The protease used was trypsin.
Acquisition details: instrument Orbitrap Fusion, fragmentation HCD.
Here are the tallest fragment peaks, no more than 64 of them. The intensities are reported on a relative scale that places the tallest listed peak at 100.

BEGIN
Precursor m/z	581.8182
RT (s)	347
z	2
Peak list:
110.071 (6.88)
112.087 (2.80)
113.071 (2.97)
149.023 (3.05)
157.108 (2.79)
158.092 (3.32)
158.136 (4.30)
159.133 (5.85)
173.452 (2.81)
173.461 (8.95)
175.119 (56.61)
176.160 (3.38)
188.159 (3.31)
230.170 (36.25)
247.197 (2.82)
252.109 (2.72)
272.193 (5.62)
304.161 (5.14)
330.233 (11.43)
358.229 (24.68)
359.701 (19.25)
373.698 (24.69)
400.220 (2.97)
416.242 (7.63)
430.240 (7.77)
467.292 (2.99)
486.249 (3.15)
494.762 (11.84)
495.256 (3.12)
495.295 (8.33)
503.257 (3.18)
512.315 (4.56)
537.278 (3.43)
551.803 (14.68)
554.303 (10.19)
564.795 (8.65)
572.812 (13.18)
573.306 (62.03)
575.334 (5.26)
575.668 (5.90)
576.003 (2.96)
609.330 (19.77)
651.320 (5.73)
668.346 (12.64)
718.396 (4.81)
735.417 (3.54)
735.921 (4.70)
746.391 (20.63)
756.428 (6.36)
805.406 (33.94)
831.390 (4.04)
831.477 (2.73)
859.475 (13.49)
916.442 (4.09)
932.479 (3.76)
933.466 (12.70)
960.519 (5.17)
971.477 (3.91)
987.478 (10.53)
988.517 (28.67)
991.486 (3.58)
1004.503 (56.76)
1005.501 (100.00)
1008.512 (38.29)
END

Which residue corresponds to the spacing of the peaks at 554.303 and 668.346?
Gap 114.043: asparagine (N), residue mass 114.043.

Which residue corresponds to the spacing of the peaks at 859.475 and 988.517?
The residue mass of glutamate (E) is 129.043, which matches the gap of 129.042.

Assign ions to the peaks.
175.119  y1
304.161  y2
554.303  y4
668.346  y5
805.406  y6
358.229  b1
609.330  b3
746.391  b4
373.698  b4++
859.475  b5
430.240  b5++
988.517  b6
494.762  b6++
157.108  y1-H2O
158.092  y1-NH3
400.220  y3-NH3
537.278  y4-NH3
651.320  y5-NH3
486.249  b6-NH3++
330.233  a1
467.292  a2
718.396  a4
831.477  a5
960.519  a6
572.812  precursor-H2O++
573.306  precursor-NH3++
252.109  int(HN)
110.071  Imm-H
112.087  Imm-R-NH3
230.170  tag ion

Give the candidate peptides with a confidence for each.
1. (+229.16)-QHNHLER (confidence 99%)

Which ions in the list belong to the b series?
b1, b3, b4, b5 and b6.